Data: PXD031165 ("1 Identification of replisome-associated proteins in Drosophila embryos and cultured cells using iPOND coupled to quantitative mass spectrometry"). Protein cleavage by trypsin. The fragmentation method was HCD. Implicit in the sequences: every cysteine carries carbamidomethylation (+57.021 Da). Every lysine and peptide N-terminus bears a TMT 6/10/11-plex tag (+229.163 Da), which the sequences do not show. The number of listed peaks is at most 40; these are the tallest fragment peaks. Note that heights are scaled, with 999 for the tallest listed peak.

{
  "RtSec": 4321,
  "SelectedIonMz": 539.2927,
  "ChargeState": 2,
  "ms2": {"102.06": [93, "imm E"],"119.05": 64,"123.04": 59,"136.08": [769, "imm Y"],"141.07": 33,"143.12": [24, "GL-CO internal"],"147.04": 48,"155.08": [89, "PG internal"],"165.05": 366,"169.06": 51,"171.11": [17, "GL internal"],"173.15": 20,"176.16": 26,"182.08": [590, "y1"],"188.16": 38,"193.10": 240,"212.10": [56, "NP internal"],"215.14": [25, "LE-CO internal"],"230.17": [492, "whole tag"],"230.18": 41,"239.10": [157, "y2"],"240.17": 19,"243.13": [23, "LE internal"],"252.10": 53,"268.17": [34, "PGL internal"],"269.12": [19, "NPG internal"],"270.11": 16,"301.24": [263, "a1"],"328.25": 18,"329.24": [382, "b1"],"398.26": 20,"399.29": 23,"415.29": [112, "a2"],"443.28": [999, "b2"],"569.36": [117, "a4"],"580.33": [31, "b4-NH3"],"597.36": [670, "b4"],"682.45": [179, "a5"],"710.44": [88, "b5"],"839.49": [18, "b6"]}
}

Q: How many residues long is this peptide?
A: 8 amino acid residues.

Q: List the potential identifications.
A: VNPGLEGY, firm, 99%

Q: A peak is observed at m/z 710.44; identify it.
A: m/z 710.44 is due to b5, that is, the first 5 residues (VNPGL), charge 1+.

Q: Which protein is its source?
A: DNA replication licensing factor Mcm5 (Mcm5, Q9VGW6), residues 179 to 186.

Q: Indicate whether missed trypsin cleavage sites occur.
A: It has none.

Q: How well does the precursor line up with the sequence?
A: The theoretical m/z is 539.2925, which gives an error of +0.3 ppm.